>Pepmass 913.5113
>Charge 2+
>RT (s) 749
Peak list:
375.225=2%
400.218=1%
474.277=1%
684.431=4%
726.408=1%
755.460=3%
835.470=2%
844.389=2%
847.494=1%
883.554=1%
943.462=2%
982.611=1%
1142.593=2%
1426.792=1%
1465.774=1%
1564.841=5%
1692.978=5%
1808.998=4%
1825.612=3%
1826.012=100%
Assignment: VGKDMANQVKAPLVLKD
Reliability: very high, 99%
PTMs: none
Chemical formula: C80H140N22O24S
Calculated mass: 1825.0132 Da
Precursor error: -2.8 ppm
Cleavages seen: 8 of 16
Precursor neutral mass: 1825.008 Da
Fragment assignments: 375.225 = y(3), 400.218 = b(4), 684.431 = y(6), 726.408 = b(14)^2, 755.460 = y(7), 835.470 = y(15)^2, 844.389 = b(8), 883.554 = y(8), 943.462 = b(9), 982.611 = y(9), 1142.593 = b(11), 1426.792 = y(13), 1692.978 = b(16), 1826.012 = prec

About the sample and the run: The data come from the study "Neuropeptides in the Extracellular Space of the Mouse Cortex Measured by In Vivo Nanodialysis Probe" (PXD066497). Species: Mus musculus. Sample preparation did not include digestion with a protease. Measured on timsTOF Pro.